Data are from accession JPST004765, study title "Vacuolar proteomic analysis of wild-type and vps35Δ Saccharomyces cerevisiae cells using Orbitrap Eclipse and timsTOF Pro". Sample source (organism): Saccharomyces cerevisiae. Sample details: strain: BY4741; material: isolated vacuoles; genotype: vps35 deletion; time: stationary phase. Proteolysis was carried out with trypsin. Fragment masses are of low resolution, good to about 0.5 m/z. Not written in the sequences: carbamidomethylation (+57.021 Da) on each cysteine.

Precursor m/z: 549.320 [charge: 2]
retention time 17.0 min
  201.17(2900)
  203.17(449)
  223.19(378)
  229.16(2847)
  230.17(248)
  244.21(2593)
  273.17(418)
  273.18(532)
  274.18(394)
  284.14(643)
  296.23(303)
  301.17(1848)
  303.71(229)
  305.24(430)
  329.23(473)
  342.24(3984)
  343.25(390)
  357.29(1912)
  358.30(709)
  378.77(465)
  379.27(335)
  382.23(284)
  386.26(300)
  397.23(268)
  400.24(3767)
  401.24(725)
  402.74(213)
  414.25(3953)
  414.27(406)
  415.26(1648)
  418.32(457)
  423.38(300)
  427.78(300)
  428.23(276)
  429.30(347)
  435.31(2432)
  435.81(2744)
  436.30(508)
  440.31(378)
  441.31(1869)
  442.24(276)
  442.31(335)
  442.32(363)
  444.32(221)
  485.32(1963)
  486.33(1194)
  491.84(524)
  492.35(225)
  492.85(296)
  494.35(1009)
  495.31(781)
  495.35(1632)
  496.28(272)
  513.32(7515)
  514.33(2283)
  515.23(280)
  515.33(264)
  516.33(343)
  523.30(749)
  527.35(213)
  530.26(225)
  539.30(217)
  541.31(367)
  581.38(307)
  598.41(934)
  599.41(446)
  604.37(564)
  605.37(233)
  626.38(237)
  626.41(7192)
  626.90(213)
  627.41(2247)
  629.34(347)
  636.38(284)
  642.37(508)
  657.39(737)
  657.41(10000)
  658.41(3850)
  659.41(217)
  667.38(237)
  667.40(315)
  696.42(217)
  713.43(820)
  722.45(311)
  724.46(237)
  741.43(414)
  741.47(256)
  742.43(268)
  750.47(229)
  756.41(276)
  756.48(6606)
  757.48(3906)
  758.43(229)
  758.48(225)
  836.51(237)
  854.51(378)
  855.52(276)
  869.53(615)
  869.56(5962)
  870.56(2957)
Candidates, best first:
#1 DILVYHLPK, 99%
Modified residues: none; Chemical formula: C53H84N12O13; Theoretical neutral mass: 1096.6281 Da; Explained intensity: 47%; Protein match: Vacuolar fusion protein CCZ1 (CCZ1, P38273); Protein positions: 213-221; Observed mass: 1096.625 Da
Ion assignments:
y2 244.21
y3 357.29
y4 494.35
y5 657.41
y6 756.48
y7 869.56
y7(2+) 435.31
b2 229.16
b3 342.24
b4 441.31
b5 604.37
b6 741.43
b7 854.51
b4-18 423.38
b7-18 836.51
a2 201.17
a6 713.43
b4 isotope 442.24
b5 isotope 605.37
y5 isotope 658.41
y6 isotope 757.48
y7 isotope 870.56